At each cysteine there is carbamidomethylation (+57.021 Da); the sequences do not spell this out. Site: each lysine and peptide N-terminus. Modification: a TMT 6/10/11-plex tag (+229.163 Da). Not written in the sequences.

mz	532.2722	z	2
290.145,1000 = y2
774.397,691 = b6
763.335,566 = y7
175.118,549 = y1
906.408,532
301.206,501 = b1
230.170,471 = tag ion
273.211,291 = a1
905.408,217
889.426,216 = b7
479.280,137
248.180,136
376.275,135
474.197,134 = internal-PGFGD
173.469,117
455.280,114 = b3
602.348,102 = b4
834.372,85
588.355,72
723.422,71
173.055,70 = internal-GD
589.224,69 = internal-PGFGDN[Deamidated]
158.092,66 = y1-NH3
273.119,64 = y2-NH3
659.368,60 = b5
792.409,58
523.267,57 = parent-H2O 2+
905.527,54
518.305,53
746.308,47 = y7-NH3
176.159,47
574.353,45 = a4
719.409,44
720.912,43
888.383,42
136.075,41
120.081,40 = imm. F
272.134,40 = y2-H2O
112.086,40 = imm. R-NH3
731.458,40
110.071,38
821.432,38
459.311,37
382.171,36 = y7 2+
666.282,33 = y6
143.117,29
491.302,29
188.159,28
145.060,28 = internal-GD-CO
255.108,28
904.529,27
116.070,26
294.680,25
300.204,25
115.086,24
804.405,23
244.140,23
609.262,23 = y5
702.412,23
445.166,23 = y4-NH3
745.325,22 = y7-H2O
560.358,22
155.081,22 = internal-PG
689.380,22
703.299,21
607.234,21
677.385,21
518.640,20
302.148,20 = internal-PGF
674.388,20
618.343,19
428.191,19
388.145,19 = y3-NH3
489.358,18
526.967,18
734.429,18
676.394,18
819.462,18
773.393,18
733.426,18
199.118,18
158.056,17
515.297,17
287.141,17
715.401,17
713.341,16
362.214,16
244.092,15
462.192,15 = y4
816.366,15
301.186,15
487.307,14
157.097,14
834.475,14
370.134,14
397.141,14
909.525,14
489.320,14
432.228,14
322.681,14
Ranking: {"APGFGDN[Deamidated]R": "near certain, 99%"}
Calculated mass: 1062.5297 Da | Precursor mass error: +0.1 ppm | Matched intensity: 65% | Neutral mass: 1062.530 Da | Order not shown by the fragments: none

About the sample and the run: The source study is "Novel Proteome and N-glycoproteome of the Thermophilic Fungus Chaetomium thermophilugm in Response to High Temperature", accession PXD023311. The sample was prepared from Thermochaetoides thermophila. The digestion used trypsin. Which instrument and fragmentation? Q Exactive Plus and HCD.